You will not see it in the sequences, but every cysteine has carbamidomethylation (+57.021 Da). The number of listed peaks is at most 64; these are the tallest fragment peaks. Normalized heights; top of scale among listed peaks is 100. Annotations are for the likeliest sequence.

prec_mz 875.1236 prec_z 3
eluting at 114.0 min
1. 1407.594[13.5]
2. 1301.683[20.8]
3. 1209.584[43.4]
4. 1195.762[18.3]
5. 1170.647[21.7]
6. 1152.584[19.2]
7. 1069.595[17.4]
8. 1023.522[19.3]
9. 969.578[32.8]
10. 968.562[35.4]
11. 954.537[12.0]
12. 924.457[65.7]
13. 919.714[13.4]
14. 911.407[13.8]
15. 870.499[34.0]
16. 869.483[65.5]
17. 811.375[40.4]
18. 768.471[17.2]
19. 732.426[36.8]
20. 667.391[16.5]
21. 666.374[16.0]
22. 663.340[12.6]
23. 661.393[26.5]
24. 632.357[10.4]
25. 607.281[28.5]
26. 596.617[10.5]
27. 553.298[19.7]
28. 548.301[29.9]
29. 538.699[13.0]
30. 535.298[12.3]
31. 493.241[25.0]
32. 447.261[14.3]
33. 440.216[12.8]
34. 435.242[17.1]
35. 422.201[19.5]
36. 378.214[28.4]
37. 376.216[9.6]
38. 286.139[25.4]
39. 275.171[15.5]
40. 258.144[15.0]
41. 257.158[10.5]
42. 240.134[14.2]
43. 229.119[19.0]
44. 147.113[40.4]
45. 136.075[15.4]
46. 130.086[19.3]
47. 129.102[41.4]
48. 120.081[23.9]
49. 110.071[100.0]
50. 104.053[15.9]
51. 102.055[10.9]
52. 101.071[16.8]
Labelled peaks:
| m/z | ion |
|---|---|
| 110.07 | immonium H |
| 924.46 | b8 |
| 869.48 | y8 |
| 1209.58 | b11 |
| 129.10 | y1-H2O |
| 811.38 | b7 |
| 147.11 | y1 |
| 732.43 | y7 |
| 968.56 | y9 |
| 548.30 | y5 |
| 607.28 | b5 |
| 378.21 | b3 |
| 661.39 | y6 |
| 286.14 | VEG internal |
| 493.24 | b4 |
| 120.08 | immonium F |
| 1170.65 | y11 |
| 1301.68 | y12 |
| 130.09 | y1-NH3 |
| 1023.52 | b9 |
| 1152.58 | b10 |
| 229.12 | VE internal |
| 1069.60 | y10 |
| 435.24 | y8(2+) |
| 101.07 | immonium Q |
| 104.05 | immonium M |
| 275.17 | y2 |
| 258.14 | y2-NH3 |
| 447.26 | y4 |
| 535.30 | y10(2+) |
| 102.06 | immonium E |
| 257.16 | y2-H2O |
| 376.22 | y3 |
Proposed peptides:
1. [+27.9949]-VIHDNFGIVEGLMTTVHAITATQK, probability 90%
Modifications: formylation on the N-terminus | Formula: C116H187N31O36S | Share of listed intensity explained: 75% | Backbone bonds with an ion: 20 of 23 | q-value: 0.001 | Source protein: Glyceraldehyde-3-phosphate dehydrogenase (GAPDH, P04406) | Residues: 163-186 | Measured neutral mass: 2622.349 Da | Residues the ladder does not order: V1-H3, F6-G7

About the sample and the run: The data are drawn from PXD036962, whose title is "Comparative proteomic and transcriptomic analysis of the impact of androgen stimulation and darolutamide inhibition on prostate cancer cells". The biological source of the sample is Homo sapiens. Digestion protease: trypsin. Instrument: Q Exactive Plus, HCD.